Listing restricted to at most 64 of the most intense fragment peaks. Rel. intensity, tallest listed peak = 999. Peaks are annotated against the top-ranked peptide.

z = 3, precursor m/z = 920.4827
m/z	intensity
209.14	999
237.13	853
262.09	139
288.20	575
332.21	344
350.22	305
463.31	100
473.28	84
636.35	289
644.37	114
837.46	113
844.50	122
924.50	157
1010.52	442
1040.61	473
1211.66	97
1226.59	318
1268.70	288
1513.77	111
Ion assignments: 288.20 = y2, 644.37 = y5, 844.50 = y7, 1040.61 = y9, 1211.66 = y11, 1268.70 = y12, 1513.77 = y14, 237.13 = b2, 350.22 = b3, 463.31 = b4, 332.21 = b3-H2O, 209.14 = a2
Peptide call: HVIIIM[+15.9949]TDGLHNMGGNPVTVIQDIR (confidence 75%); alternatively HVIIIMTDGLHNM[+15.9949]GGNPVTVIQDIR (confidence 10%)

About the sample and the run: Proteins were cut into peptides with trypsin. The peptides were measured on Q Exactive Plus.